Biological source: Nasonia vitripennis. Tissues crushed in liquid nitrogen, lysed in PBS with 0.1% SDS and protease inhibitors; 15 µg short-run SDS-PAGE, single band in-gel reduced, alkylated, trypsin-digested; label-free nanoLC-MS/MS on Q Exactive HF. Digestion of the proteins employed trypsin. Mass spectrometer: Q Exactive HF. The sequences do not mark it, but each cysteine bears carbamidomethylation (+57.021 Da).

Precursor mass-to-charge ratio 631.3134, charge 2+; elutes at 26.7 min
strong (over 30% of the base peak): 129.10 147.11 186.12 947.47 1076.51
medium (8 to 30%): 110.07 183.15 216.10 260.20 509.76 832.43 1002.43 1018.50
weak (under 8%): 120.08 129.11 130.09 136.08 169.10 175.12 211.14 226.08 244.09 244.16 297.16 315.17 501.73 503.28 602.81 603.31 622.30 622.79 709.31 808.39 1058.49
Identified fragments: 147.11 is y1, 260.20 is y2, 503.28 is y4, 832.43 is y7, 947.47 is y8, 1076.51 is y9, 602.81 is y10++, 186.12 is b2, 315.17 is b3, 1002.43 is b9, 501.73 is b9++, 129.10 is y1-H2O, 130.09 is y1-NH3, 169.10 is b2-NH3, 297.16 is b3-H2O, 216.10 is int(EN-CO), 244.09 is int(EN), 603.31 is y10++ isotope
ID: GKEDSLENEIK, probability 90%
PTMs: none; Formula: C52H88N14O22; Calculated mass: 1260.6198 Da; Precursor error: -6.0 ppm; Share of listed intensity explained: 76%; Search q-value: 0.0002; Precursor neutral mass: 1260.612 Da